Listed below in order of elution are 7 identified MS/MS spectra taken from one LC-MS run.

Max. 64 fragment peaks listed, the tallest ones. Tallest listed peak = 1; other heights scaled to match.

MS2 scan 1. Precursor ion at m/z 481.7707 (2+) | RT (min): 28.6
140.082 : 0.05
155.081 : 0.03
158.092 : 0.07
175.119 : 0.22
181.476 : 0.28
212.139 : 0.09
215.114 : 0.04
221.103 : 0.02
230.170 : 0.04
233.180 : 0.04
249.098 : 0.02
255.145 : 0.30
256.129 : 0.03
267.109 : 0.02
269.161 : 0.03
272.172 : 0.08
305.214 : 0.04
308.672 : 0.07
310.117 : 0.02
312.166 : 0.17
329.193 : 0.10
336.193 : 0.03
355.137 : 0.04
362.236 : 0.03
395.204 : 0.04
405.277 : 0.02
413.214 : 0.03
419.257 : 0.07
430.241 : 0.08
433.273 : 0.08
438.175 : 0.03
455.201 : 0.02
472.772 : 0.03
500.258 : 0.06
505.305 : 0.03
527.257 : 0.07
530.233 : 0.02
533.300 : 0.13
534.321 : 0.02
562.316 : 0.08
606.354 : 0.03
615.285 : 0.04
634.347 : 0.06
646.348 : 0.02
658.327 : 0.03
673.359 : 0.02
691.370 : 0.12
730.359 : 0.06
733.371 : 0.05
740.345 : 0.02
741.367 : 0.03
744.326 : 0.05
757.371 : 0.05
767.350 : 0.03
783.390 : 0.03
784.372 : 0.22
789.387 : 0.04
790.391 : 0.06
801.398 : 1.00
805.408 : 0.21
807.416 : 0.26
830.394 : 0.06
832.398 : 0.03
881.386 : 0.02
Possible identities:
1. (+304.21)-GGNTGPR [0.99]
Explained intensity: 32%; Protein's organism: Mus musculus; Residues the ladder does not order: none
Fragment assignments: 175.12: y1 | 272.17: y2 | 329.19: y3 | 430.24: y4 | 362.24: b1 | 419.26: b2 | 533.30: b3 | 634.35: b4 | 691.37: b5 | 158.09: y1-NH3 | 255.15: y2-NH3 | 312.17: y3-NH3 | 413.21: y4-NH3 | 527.26: y5-NH3 | 673.36: b5-H2O | 505.31: a3 | 606.35: a4 | 256.13: int. TGP | 305.21: whole tag

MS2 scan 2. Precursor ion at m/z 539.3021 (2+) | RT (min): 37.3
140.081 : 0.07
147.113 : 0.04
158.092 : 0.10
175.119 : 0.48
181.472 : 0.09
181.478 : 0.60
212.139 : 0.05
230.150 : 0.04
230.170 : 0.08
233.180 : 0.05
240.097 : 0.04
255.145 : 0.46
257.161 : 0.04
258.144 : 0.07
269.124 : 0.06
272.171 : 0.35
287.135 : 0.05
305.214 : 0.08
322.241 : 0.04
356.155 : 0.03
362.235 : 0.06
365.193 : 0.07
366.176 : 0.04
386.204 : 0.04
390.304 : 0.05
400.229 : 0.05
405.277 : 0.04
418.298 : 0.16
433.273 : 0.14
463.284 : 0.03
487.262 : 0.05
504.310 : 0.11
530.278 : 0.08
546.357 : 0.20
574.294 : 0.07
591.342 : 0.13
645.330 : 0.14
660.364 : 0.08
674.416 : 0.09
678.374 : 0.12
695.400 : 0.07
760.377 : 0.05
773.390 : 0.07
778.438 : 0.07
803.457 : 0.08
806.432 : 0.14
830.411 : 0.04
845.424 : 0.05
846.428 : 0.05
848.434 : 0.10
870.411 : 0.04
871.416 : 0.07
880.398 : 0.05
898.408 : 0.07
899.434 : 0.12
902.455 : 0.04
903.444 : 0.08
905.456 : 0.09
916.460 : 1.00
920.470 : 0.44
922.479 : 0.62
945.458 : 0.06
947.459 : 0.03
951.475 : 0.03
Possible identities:
1. (+304.21)-QASSQPR [0.99]
Explained intensity: 32%; Residues the ladder does not order: none
Fragment assignments: 175.12: y1 | 272.17: y2 | 400.23: y3 | 487.26: y4 | 574.29: y5 | 645.33: y6 | 433.27: b1 | 504.31: b2 | 591.34: b3 | 678.37: b4 | 806.43: b5 | 158.09: y1-NH3 | 255.15: y2-NH3 | 660.36: b4-H2O | 405.28: a1 | 778.44: a5 | 305.21: whole tag

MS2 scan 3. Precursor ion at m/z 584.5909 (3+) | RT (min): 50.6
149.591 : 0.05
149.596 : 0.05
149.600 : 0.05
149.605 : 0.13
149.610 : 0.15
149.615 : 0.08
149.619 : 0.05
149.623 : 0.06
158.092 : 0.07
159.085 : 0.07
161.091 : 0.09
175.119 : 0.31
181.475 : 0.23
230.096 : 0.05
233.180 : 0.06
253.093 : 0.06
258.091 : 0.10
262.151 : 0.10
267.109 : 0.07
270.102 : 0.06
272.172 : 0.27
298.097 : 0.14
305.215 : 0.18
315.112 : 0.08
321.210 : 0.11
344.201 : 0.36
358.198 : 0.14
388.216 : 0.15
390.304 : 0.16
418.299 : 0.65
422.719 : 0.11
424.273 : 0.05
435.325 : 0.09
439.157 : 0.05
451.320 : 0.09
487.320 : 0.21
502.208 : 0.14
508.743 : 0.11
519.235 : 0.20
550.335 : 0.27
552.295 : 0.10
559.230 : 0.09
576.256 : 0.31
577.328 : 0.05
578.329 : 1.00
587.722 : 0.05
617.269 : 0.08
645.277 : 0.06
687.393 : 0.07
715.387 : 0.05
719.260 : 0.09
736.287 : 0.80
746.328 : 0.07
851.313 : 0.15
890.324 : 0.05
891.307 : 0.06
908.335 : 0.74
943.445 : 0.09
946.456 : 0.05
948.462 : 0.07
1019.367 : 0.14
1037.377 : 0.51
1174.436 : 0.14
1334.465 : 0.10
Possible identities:
1. (+304.21)-LC(+57.02)HEGDC(+57.02)GPC(+57.02)SR [0.99]
Explained intensity: 72%; Residues the ladder does not order: P9-C10
Fragment assignments: 175.12: y1 | 262.15: y2 | 519.24: y4 | 576.26: y5 | 736.29: y6 | 851.31: y7 | 908.34: y8 | 1037.38: y9 | 1174.44: y10 | 587.72: y10++ | 1334.47: y11 | 418.30: b1 | 578.33: b2 | 715.39: b3 | 358.20: b3++ | 422.72: b4++ | 508.74: b6++ | 617.27: b8++ | 158.09: y1-NH3 | 502.21: y4-NH3 | 559.23: y5-NH3 | 719.26: y6-NH3 | 890.32: y8-H2O | 891.31: y8-NH3 | 1019.37: y9-H2O | 390.30: a1 | 550.34: a2 | 687.39: a3 | 230.10: int. PC(+57.02)-CO | 258.09: int. PC(+57.02) | 267.11: int. HE | 270.10: int. C(+57.02)H-CO | 298.10: int. C(+57.02)H | 315.11: int. C(+57.02)GP | 439.16: int. HEGD | 305.22: whole tag

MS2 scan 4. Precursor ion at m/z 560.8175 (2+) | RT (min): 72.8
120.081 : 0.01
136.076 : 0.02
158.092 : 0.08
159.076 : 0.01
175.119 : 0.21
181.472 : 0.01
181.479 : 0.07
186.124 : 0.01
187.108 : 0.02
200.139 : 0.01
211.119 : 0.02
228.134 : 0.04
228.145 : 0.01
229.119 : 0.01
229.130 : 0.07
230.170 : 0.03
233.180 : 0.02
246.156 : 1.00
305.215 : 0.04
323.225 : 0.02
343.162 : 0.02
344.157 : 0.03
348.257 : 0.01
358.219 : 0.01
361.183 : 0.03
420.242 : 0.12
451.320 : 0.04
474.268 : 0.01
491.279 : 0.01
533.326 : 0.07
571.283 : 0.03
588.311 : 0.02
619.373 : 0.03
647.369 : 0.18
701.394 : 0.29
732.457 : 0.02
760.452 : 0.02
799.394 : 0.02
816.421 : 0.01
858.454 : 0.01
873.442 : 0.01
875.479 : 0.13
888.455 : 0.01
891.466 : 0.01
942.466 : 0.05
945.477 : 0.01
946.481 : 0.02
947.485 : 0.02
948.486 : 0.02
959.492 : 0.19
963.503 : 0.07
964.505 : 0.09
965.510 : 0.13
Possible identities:
1. (+304.21)-DLNIDAR [0.99]
Explained intensity: 72%; Protein's organism: Mus musculus; Residues the ladder does not order: none
Fragment assignments: 175.12: y1 | 246.16: y2 | 361.18: y3 | 474.27: y4 | 588.31: y5 | 701.39: y6 | 420.24: b1 | 533.33: b2 | 647.37: b3 | 760.45: b4 | 875.48: b5 | 158.09: y1-NH3 | 228.15: y2-H2O | 229.13: y2-NH3 | 344.16: y3-NH3 | 571.28: y5-NH3 | 858.45: b5-NH3 | 619.37: a3 | 732.46: a4 | 200.14: int. LN-CO | 228.13: int. LN | 229.12: int. ID | 343.16: int. NID | 305.22: whole tag

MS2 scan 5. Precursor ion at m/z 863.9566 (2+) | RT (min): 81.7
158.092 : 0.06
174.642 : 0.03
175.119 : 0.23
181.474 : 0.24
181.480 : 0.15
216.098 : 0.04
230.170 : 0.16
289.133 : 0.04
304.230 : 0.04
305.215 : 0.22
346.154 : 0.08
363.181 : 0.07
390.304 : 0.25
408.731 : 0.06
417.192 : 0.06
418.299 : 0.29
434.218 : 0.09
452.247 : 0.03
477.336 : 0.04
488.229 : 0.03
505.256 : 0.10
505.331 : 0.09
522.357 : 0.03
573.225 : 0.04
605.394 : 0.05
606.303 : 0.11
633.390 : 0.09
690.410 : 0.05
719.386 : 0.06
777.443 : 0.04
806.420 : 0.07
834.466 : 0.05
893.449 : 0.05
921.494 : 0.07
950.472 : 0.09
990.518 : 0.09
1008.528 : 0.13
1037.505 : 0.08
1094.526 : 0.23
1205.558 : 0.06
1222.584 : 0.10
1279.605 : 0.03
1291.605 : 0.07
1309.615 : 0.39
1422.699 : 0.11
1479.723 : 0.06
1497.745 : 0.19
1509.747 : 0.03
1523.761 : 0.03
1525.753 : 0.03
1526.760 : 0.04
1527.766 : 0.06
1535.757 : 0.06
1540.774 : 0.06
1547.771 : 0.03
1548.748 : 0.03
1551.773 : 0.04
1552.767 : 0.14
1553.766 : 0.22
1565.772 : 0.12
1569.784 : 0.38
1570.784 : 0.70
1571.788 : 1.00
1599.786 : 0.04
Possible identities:
1. (+304.21)-LSQGSGSSITAAGMR [0.99]
Explained intensity: 47%; Residues the ladder does not order: G13-M14
Fragment assignments: 175.12: y1 | 363.18: y3 | 434.22: y4 | 505.26: y5 | 606.30: y6 | 719.39: y7 | 806.42: y8 | 893.45: y9 | 950.47: y10 | 1037.51: y11 | 1094.53: y12 | 1222.58: y13 | 1309.62: y14 | 418.30: b1 | 505.33: b2 | 633.39: b3 | 690.41: b4 | 777.44: b5 | 834.47: b6 | 921.49: b7 | 1008.53: b8 | 158.09: y1-NH3 | 289.13: y2-NH3 | 346.15: y3-NH3 | 417.19: y4-NH3 | 488.23: y5-NH3 | 1205.56: y13-NH3 | 1291.61: y14-H2O | 990.52: b8-H2O | 1535.76: b14-NH3 | 390.30: a1 | 477.34: a2 | 605.39: a3 | 216.10: int. SQ | 305.22: whole tag

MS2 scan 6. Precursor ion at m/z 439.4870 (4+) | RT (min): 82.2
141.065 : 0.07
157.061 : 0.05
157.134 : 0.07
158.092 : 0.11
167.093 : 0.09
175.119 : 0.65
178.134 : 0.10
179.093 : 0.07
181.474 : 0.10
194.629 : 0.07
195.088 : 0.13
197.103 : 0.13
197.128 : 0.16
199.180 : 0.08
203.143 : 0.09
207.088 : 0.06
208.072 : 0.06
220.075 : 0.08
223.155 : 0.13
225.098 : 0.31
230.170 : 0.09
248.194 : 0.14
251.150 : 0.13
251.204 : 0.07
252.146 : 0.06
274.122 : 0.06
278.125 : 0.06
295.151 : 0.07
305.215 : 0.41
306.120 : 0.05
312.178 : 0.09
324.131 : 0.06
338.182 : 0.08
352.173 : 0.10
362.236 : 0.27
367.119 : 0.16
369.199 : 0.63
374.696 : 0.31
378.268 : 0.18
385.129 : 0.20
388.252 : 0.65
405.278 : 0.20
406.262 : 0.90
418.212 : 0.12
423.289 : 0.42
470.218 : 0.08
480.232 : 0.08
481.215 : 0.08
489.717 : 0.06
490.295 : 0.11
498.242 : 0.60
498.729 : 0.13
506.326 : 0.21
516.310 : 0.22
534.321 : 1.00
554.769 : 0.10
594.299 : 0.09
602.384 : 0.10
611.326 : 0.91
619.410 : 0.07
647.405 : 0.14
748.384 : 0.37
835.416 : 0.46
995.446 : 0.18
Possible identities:
1. (+304.21)-TQILC(+57.02)SHLEGHR [0.99]
Explained intensity: 74%; Residues the ladder does not order: none
Fragment assignments: 175.12: y1 | 312.18: y2 | 369.20: y3 | 498.24: y4 | 611.33: y5 | 748.38: y6 | 374.70: y6++ | 835.42: y7 | 418.21: y7++ | 995.45: y8 | 554.77: y9++ | 406.26: b1 | 534.32: b2 | 647.41: b3 | 158.09: y1-NH3 | 295.15: y2-NH3 | 352.17: y3-NH3 | 480.23: y4-H2O | 481.22: y4-NH3 | 594.30: y5-NH3 | 489.72: y8-NH3++ | 516.31: b2-H2O | 378.27: a1 | 506.33: a2 | 619.41: a3 | 167.09: int. GH-CO | 195.09: int. GH | 197.10: int. SH-CO | 207.09: int. SH-H2O | 223.16: int. HL-CO | 225.10: int. SH | 251.15: int. HL | 274.12: int. LC(+57.02) | 306.12: int. EGH-H2O | 324.13: int. EGH | 338.18: int. SHL | 367.12: int. C(+57.02)SH-H2O | 385.13: int. C(+57.02)SH | 305.22: whole tag

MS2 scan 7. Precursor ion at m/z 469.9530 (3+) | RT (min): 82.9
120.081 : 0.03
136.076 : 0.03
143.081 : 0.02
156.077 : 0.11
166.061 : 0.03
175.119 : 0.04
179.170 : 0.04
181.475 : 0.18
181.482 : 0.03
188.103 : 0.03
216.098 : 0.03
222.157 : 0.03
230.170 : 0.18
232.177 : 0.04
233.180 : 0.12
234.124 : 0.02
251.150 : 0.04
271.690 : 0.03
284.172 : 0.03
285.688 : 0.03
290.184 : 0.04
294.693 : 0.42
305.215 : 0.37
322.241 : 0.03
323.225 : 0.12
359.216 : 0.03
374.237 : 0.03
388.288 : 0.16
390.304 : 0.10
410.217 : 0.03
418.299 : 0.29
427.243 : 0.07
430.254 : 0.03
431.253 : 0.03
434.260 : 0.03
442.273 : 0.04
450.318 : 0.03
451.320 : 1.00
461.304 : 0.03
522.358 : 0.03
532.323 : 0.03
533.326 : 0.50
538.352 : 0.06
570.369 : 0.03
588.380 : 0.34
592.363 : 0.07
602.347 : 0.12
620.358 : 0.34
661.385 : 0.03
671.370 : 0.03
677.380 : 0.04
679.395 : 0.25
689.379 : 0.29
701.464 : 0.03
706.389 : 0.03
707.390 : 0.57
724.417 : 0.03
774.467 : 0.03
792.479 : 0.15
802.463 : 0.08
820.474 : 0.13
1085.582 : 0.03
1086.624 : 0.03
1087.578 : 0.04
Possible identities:
1. (+304.21)-LDSSLHK(+304.21) [0.99]
Explained intensity: 70%; Residues the ladder does not order: none
Fragment assignments: 451.32: y1 | 588.38: y2 | 294.69: y2++ | 701.46: y3 | 418.30: b1 | 533.33: b2 | 620.36: b3 | 707.39: b4 | 820.47: b5 | 570.37: y2-H2O | 602.35: b3-H2O | 689.38: b4-H2O | 802.46: b5-H2O | 390.30: a1 | 592.36: a3 | 679.40: a4 | 792.48: a5 | 251.15: int. LH | 305.22: whole tag

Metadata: The study covers Homo sapiens and Mus musculus. Recorded for this sample: run type: fraction series; material: hippocampus; tmt channels: wild type and Crbn knockout mice (4 each); fraction: 14. enzyme=trypsin. Which instrument and fragmentation? Orbitrap Eclipse and HCD.